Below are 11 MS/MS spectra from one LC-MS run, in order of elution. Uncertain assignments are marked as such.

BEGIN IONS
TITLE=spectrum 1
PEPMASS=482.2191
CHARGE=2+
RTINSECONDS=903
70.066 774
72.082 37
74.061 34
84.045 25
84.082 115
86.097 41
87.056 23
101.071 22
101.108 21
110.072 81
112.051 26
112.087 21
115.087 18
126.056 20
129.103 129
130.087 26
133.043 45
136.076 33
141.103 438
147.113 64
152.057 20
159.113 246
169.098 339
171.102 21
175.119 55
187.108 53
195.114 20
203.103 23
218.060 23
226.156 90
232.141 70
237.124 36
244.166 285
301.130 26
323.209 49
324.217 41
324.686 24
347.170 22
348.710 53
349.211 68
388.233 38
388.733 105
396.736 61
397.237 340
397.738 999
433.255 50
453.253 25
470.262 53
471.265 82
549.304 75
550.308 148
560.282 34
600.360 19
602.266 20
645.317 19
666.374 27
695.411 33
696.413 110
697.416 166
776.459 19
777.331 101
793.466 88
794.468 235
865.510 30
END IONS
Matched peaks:
ion	m/z
y1	175.119
y2	232.141
y3	347.170
y5	560.282
y7	777.331
b2	187.108
b2-H2O	169.098
a2	159.113
V immonium	72.082
N immonium	87.056
R-NH3 immonium	112.087
C(cam) immonium	133.043
Hits:
1. SVGC(cam)NVDGR | fair, 65%
Neutral mass: 962.424 Da

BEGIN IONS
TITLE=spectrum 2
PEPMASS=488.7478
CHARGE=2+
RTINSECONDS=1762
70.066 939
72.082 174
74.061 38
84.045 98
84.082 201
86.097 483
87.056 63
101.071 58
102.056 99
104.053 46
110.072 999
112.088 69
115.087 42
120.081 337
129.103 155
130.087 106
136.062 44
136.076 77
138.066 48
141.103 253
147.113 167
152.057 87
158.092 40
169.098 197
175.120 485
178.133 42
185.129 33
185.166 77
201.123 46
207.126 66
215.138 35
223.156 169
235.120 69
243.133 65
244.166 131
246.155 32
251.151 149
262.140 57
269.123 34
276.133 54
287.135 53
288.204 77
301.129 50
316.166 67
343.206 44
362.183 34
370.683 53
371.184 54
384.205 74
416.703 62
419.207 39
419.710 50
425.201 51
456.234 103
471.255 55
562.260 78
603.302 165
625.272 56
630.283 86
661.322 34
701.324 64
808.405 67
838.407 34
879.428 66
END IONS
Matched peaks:
ion	m/z
y1	147.113
y2	262.140
y3	425.201
y4	562.260
y5	661.322
y6	808.405
y7	879.428
b2	169.098
b3	316.166
y1-H2O	129.103
y1-NH3	130.087
a2	141.103
int. HY	301.129
int. FVH	384.205
P immonium	70.066
V immonium	72.082
K-NH3 immonium	84.082
H immonium	110.072
F immonium	120.081
Y immonium	136.076
Hits:
1. PAFVHYDK | good, 95%
PTMs: none
Precursor mass error: -0.4 ppm
Share of listed intensity explained: 53%
Neutral mass: 975.481 Da
Order not shown by the fragments: none

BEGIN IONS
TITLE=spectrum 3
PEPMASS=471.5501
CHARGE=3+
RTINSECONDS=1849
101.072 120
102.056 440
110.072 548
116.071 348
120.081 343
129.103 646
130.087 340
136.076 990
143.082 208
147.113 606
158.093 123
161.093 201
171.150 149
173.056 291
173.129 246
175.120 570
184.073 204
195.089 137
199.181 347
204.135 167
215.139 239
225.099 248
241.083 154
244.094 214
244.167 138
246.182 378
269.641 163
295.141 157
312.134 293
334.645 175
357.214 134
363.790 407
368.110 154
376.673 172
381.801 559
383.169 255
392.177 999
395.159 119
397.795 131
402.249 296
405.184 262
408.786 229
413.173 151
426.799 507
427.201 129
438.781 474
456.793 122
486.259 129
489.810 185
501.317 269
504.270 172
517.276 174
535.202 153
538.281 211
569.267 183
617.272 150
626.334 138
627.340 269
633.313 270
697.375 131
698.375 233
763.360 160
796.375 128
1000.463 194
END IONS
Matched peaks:
ion	m/z
y1	147.113
y2	246.182
y4	504.270
y5	633.313
y6	796.375
y8	1000.463
y9²⁺	569.267
b4	413.173
b6	617.272
y1-H2O	129.103
y1-NH3	130.087
y3-H2O	357.214
y4-H2O	486.259
a2	161.093
int. TSHG	383.169
E immonium	102.056
H immonium	110.072
F immonium	120.081
Y immonium	136.076
Hits:
1. STSHGFYEEEVK | firm, 99%
PTMs: none
Precursor mass error: +2.0 ppm
Share of listed intensity explained: 36%
Neutral mass: 1411.628 Da
Cleavage: one end was not made by the enzyme
Order not shown by the fragments: S1-S3, G5-F6

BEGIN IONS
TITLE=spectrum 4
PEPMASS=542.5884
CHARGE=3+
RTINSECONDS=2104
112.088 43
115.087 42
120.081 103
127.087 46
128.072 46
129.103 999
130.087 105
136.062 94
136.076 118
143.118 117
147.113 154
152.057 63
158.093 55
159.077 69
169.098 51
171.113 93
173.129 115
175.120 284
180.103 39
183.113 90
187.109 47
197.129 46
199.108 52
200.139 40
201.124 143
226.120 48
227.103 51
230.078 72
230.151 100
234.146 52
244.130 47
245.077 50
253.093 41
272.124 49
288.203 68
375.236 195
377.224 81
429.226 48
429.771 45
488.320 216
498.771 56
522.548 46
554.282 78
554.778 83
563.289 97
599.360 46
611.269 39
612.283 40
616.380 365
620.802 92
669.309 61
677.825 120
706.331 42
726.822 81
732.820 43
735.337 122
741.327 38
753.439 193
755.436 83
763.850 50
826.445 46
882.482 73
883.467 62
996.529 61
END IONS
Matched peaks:
ion	m/z
y1	175.120
y2	288.203
y3	375.236
y4	488.320
y5	616.380
y6	753.439
y6²⁺	377.224
y7	882.482
y8	996.529
y8²⁺	498.771
y9²⁺	563.289
y10²⁺	620.802
y11²⁺	677.825
y12²⁺	735.337
b2	272.124
y1-NH3	158.093
y9-H2O²⁺	554.282
y9-NH3²⁺	554.778
y10-NH3²⁺	612.283
y11-NH3²⁺	669.309
y12-NH3²⁺	726.822
a1	129.103
a2	244.130
int. LS-CO	173.129
int. LS-H2O	183.113
int. LS	201.124
int. DN	230.078
int. DE	245.077
R-NH3 immonium	112.088
Hits:
1. (cam)-VDNDENEHQLSLR | fair, 75%
Neutral mass: 1624.743 Da

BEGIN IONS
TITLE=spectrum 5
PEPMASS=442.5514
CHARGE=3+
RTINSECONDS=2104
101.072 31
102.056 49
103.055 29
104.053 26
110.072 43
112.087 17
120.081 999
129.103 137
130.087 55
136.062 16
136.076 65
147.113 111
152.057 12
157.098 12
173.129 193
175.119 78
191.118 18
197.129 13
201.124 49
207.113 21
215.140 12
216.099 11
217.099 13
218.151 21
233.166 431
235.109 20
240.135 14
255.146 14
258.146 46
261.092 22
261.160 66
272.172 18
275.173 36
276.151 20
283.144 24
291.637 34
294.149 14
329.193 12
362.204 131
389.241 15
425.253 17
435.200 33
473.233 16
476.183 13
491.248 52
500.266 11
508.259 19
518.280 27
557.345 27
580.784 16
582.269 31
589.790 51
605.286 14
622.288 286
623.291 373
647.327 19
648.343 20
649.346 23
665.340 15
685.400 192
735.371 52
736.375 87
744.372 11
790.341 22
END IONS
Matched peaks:
ion	m/z
y1	147.113
y3	389.241
y4	518.280
y5	647.327
y6	744.372
y8²⁺	508.259
y9²⁺	589.790
b4	582.269
b4²⁺	291.637
y1-H2O	129.103
y1-NH3	130.087
y2-H2O	258.146
y4-H2O	500.266
y9-H2O²⁺	580.784
a2	283.144
int. YRD	435.200
E immonium	102.056
R-NH3 immonium	112.087
F immonium	120.081
Y immonium	136.076
Hits:
1. FYRDPEEIEK | firm, 99%
PTMs: none
Precursor mass error: +1.8 ppm
Share of listed intensity explained: 40%
Neutral mass: 1324.632 Da
Cleavage: one end was not made by the enzyme
Order not shown by the fragments: R3-D4, I8-E9

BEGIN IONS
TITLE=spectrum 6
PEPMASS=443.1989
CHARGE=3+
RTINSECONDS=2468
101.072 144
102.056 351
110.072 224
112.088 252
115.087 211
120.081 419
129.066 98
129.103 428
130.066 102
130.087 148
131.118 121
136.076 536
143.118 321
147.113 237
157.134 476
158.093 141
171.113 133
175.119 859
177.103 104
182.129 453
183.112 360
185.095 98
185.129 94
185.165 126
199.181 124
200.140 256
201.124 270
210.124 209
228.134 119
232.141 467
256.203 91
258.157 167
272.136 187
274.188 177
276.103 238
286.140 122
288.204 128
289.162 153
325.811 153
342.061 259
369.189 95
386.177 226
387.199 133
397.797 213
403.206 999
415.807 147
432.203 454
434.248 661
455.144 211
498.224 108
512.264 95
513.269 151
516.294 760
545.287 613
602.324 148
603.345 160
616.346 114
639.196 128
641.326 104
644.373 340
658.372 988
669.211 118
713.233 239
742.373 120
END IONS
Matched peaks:
ion	m/z
y1	175.119
y2	289.162
y3	403.206
y4	516.294
b2	185.129
b7	713.233
y1-NH3	158.093
y2-NH3	272.136
y3-NH3	386.177
a2	157.134
R-NH3 immonium	112.088
Hits:
1. AISSTEAVLNNR with an iron(III) ion in place of three protons (+52.911 Da); the site is not settled | good, 90%
Neutral mass: 1326.575 Da

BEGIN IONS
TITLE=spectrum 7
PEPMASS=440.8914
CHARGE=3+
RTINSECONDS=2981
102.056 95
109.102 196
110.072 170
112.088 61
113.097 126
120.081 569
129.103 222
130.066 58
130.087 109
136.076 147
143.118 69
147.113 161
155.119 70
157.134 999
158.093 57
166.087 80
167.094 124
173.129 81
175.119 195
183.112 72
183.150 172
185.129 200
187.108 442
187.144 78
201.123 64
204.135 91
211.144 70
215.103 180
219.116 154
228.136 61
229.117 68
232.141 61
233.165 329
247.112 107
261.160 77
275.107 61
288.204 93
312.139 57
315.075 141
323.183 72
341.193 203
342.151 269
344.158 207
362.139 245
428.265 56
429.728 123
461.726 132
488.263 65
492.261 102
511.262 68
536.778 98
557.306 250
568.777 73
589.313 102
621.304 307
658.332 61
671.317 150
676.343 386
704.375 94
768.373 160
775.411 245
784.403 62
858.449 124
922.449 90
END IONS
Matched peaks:
ion	m/z
y1	147.113
y2	341.193
y3	488.263
y4	589.313
y5	676.343
y6	775.411
y7	922.449
y7²⁺	461.726
y8²⁺	511.262
y9²⁺	568.777
b2	185.129
y1-H2O	129.103
y1-NH3	130.087
y2-H2O	323.183
y5-H2O	658.332
y7-CH4SO	858.449
y7-CH4SO²⁺	429.728
y9-CH4SO²⁺	536.778
a2	157.134
int. DVM(ox)	362.139
H immonium	110.072
F immonium	120.081
Hits:
1. ALDVM(ox)VSTFH(cam)K | fair, 75%
Neutral mass: 1319.652 Da

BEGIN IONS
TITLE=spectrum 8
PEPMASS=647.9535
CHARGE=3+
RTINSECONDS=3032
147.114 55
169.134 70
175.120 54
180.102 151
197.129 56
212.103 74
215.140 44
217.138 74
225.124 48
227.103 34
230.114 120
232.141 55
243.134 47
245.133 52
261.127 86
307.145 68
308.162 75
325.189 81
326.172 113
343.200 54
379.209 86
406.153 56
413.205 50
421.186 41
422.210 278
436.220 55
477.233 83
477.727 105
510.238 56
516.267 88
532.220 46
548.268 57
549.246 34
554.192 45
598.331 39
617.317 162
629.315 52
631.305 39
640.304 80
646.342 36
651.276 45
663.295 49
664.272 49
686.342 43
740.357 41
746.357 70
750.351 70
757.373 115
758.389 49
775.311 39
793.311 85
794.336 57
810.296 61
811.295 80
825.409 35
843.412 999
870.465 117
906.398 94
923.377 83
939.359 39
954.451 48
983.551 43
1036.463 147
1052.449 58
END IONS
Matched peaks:
ion	m/z
y1	147.114
y2	307.145
y3	421.186
y4	549.246
y5	664.272
y6	793.311
y7	906.398
y8²⁺	510.238
b6	810.296
b7	923.377
b8	1036.463
y4-NH3	532.220
y6-H2O	775.311
y11-H2O²⁺	686.342
Hits:
1. KLEEEQIILEDQNC(cam)K plus an iron(III) ion in place of three protons (+52.911 Da), site not determined | good, 90%
Neutral mass: 1940.839 Da

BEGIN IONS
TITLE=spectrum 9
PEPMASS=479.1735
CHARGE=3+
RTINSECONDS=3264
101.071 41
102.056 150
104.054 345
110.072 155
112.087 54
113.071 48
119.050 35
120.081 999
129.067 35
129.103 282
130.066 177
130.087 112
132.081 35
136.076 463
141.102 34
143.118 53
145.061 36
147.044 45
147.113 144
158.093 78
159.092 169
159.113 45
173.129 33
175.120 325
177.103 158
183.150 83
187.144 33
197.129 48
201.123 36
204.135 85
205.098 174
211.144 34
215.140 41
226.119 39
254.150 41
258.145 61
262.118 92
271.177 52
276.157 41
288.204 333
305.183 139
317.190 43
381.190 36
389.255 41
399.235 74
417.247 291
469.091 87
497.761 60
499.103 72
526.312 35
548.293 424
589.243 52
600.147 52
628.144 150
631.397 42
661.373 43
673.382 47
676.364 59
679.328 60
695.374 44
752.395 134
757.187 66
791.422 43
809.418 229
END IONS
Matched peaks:
ion	m/z
y1	175.120
y2	288.204
y3	417.247
y4	548.293
y5	679.328
b2	145.061
b5	499.103
b6	628.144
b7	757.187
y1-NH3	158.093
y2-NH3	271.177
y3-H2O	399.235
b3-H2O	226.119
a6	600.147
E immonium	102.056
M immonium	104.054
R-NH3 immonium	112.087
Hits:
1. GSVSDEEMMELR + an iron(III) ion in place of three protons (+52.911 Da) (site open) | good, 90%
Neutral mass: 1434.499 Da

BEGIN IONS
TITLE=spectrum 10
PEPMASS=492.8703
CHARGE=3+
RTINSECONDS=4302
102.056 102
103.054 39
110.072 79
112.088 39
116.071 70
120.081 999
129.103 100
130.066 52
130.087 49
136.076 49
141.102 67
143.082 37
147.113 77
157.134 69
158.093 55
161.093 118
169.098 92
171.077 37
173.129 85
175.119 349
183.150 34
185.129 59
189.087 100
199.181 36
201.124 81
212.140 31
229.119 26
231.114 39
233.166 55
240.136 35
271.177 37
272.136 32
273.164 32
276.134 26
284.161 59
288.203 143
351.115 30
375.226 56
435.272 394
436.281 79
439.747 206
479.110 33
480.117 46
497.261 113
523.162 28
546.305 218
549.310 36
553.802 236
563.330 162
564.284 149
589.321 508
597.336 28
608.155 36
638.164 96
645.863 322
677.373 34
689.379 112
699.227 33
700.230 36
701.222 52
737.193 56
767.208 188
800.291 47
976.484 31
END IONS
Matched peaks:
ion	m/z
y1	175.119
y2	288.203
y3	435.272
y4	563.330
b2	169.098
b3	240.136
b6	638.164
b7	767.208
y1-NH3	158.093
y2-NH3	271.177
y4-NH3	546.305
a2	141.102
a3	212.140
int. FQ	276.134
E immonium	102.056
R-NH3 immonium	112.088
F immonium	120.081
Hits:
1. APASEEEFQFLR, carrying an iron(III) ion in place of three protons (+52.911 Da) at an undetermined site | good, 90%
Neutral mass: 1475.589 Da

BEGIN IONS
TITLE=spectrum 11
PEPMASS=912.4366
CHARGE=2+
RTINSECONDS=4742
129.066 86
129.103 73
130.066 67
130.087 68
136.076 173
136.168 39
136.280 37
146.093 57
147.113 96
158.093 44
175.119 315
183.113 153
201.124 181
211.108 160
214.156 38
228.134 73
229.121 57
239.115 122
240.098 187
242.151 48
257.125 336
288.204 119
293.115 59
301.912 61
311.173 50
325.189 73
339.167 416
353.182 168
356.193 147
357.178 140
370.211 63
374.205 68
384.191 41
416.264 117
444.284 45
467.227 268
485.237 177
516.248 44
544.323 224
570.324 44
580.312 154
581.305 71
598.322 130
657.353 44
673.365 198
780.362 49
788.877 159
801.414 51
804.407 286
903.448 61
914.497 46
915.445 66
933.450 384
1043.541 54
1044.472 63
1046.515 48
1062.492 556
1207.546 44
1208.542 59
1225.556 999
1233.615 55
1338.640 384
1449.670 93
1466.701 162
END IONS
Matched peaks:
ion	m/z
y1	175.119
y2	288.204
y3	416.264
y4	544.323
y5	673.365
y6	804.407
y7	933.450
y7²⁺	467.227
y8	1062.492
y9	1225.556
y10	1338.640
y11	1466.701
b2	229.121
b3	357.178
b4	485.237
b5	598.322
y1-NH3	158.093
y7-H2O	915.445
y9-H2O	1207.546
y11-NH3	1449.670
y12-H2O²⁺	788.877
b2-H2O	211.108
b3-H2O	339.167
b5-H2O	580.312
a2	201.124
a5	570.324
int. QL-CO	214.156
int. VQ	228.134
int. QL	242.151
int. QQ	257.125
int. YE	293.115
int. VQQ	356.193
int. QQL	370.211
Y immonium	136.076
y9-H2O+i	1208.542
Hits:
1. EVQQLYEEMEQQIR selected as M+1 | firm, 99%
PTMs: none
Share of listed intensity explained: 77%
Neutral mass: 1822.859 Da (M+1 peak)
Order not shown by the fragments: E1-V2

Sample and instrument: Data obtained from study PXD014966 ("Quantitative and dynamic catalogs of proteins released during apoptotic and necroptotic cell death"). Taxonomy: Homo sapiens. Sample conditions: time: 3 h; method: label-free. Proteins were digested with trypsin. Which fragmentation method? HCD.